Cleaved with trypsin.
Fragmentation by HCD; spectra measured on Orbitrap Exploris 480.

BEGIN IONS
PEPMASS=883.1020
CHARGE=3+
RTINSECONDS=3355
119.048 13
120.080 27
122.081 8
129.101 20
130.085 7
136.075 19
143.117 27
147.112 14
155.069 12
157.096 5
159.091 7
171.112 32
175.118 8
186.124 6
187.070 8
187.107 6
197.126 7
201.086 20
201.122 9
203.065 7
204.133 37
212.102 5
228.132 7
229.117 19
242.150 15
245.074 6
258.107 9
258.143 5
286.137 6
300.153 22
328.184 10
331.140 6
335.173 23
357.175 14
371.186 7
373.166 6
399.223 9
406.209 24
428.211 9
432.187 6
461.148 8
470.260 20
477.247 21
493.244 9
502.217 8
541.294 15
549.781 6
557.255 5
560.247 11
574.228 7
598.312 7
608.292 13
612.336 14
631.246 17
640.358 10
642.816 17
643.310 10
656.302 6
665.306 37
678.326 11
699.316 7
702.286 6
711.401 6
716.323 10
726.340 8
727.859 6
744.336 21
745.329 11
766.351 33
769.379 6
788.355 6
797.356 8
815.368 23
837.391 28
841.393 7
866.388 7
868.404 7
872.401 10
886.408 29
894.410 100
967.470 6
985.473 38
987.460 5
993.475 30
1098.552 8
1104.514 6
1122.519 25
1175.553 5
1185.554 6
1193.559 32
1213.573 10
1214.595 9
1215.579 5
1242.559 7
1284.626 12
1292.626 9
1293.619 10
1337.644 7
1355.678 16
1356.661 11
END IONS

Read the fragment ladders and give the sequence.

The precursor at m/z 883.1020 with charge 3+ has a neutral mass of 2646.284 Da.

Take water plus a proton (19.018) as the start and read the y series from the C-terminus:
y1 147.112: +128.094 = K
y2 204.133: +57.021 = G
y3 335.173: +131.040 = M
y4 406.209: +71.036 = A
y5 477.247: +71.038 = A
y6 608.292: +131.045 = M
y7 665.306: +57.014 = G
y8 766.351: +101.045 = T
y9 837.391: +71.040 = A
y10 894.410: +57.019 = G
y11 993.475: +99.065 = V
y12 1122.519: +129.044 = E
y13 1193.559: +71.040 = A
y14 1292.626: +99.067 = V
The whole peptide (MH+) lies 1354.67 above the last y ion, matching a stretch of undetermined residues

We read the b series from the N-terminus, starting from a proton (1.007):
b2 171.112: +170.105 = a gap that fits A + V, or G + L/I (order open)
b3 258.143: +87.031 = S
b4 373.166: +115.023 = D
b5 502.217: +129.051 = E
b6 631.246: +129.029 = E
b7 744.336: +113.090 = L/I
b8 815.368: +71.032 = A
b9 886.408: +71.040 = A
b10 985.473: +99.065 = V
b11 1098.552: +113.079 = L/I
b12 1213.573: +115.021 = D
b13 1284.626: +71.053 = A
b14 1355.678: +71.052 = A

What the steps support is (170.105 Da)SDEELAAVLDAAVAEVGATGMAAMGK; they leave the rest open. L stands for leucine or isoleucine, which have the same mass.

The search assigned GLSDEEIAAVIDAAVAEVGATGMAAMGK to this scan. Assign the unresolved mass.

GL accounts for the 170.105 gap (calc. 170.106).
Whole peptide: calculated 2646.288 Da, measured 2646.284.

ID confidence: 0.99
Annotated peaks:
129.101  y1-18
130.085  y1-17
143.117  a2
147.112  y1
157.096  VG internal
171.112  b2
186.124  y2-18
187.070  DA internal
187.107  y2-17
201.086  AE internal
201.122  LS internal
203.065  SD internal
204.133  y2
228.132  VGA internal
229.117  ID internal
242.150  AAV internal
245.074  DE internal
258.107  DAA internal
258.143  b3
286.137  EVG internal
300.153  IDA internal
328.184  VID internal
331.140  GMAA internal
335.173  y3
357.175  DAAV internal
373.166  b4
399.223  AVID internal
406.209  y4
461.148  SDEE internal
477.247  y5
502.217  b5
608.292  y6
631.246  b6
665.306  y7
744.336  b7
766.351  y8
797.356  b8-18
815.368  b8
837.391  y9
868.404  b9-18
886.408  b9
894.410  y10
967.470  b10-18
985.473  b10
993.475  y11
1098.552  b11
1104.514  y12-18
1122.519  y12
1175.553  y13-18
1193.559  y13
1213.573  b12
1284.626  b13
1292.626  y14
1293.619  y14 M+1
1337.644  b14-18
1355.678  b14